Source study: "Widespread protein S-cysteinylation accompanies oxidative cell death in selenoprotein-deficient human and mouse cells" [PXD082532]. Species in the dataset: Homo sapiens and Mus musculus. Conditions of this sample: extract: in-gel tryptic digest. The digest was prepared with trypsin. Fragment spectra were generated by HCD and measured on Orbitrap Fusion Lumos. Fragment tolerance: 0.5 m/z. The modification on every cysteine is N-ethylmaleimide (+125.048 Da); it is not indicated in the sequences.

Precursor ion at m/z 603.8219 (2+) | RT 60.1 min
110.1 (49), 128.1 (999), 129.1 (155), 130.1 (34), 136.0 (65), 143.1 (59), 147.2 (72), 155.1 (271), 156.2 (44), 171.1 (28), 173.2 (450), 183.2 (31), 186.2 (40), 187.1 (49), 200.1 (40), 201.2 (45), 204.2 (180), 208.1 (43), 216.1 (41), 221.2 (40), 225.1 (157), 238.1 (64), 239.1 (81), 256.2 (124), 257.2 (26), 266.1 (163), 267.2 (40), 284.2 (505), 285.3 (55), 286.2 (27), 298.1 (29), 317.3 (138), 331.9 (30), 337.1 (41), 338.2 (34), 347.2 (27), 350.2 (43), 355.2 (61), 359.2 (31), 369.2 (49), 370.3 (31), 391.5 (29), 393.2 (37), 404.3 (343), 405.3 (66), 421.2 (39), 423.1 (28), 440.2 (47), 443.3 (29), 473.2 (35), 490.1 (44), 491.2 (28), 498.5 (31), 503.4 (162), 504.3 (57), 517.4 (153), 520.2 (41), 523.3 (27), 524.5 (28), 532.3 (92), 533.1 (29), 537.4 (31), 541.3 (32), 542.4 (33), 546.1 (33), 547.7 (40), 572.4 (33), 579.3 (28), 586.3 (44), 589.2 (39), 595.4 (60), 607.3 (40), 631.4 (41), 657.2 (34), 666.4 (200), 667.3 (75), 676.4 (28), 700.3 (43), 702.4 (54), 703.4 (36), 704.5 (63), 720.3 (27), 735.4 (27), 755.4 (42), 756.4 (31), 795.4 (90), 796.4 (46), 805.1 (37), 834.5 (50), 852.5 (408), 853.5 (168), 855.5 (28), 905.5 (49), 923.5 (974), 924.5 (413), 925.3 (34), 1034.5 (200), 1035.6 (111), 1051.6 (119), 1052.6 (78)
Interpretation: (+42.01)-LQAGEYVSLGK [likely, 65%]
Interpreted peaks: y1 147.2, y2 204.2, y3 317.3, y4 404.3, y5 503.4, y6 666.4, y7 795.4, y8 852.5, y9 923.5, y10 1051.6, b1 156.2, b2 284.2, b3 355.2, b5 541.3, b6 704.5, y2-NH3 187.1, y8-H2O 834.5, y10-NH3 1034.5, y10-H2O++ 517.4, b2-H2O 266.1, b3-H2O 337.1, b5-H2O 523.3, a1 128.1, a2 256.2, a6 676.4, immonium Y 136.0, y4 isotope 405.3, y5 isotope 504.3, y6 isotope 667.3, y7 isotope 796.4, y8 isotope 853.5, y9 isotope 924.5, y10-NH3 isotope 1035.6, y10 isotope 1052.6